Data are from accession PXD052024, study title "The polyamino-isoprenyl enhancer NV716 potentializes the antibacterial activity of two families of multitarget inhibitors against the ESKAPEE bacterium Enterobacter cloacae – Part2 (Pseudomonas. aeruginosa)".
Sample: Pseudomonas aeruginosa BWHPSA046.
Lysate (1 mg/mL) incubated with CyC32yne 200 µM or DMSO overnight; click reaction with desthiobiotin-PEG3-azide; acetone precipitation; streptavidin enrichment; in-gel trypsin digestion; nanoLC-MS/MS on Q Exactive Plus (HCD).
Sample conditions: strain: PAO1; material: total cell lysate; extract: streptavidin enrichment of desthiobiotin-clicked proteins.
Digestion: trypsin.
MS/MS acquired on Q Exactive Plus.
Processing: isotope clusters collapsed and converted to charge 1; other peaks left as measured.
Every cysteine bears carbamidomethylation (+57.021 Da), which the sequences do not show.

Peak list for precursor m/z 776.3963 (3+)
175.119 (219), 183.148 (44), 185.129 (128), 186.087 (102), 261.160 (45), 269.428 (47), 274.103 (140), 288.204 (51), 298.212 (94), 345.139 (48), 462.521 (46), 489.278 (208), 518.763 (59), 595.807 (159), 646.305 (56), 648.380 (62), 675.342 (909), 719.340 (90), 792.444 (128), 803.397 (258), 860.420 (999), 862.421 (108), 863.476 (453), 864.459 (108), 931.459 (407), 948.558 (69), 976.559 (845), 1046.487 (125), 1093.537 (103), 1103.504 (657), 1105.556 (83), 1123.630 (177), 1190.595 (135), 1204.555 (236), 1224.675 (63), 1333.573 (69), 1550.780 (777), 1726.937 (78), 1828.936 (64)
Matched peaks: 175.119 = y1+, 185.129 = b2+, 186.087 = int. GQ, 261.160 = int. LF, 274.103 = int. TGD, 288.204 = y2+, 298.212 = b3+, 345.139 = int. TGDA, 489.278 = y4+, 648.380 = b6+, 675.342 = y6+, 792.444 = b8+, 803.397 = y7+, 860.420 = y8+, 863.476 = b9+, 931.459 = y9+, 948.558 = a10+, 976.559 = b10+, 1046.487 = y10+, 1103.504 = y11+, 1123.630 = b11+, 1204.555 = y12+, 1224.675 = b12+
Assignment: IALVHNGSALFTGDAGQGESNIR (almost certain, 99%)
PTMs: none
Matched intensity: 76%
Bond coverage: 16 of 22
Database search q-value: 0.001
Protein match: site-specific DNA-methyltransferase (adenine-specific) (PA2735, Q9I0A7)
Residues: 383-405
Taxon: Pseudomonas aeruginosa
Neutral mass: 2326.167 Da
Order taken from the database: I1-A2, V4-N6, G7-S8, G18-E19, S20-N21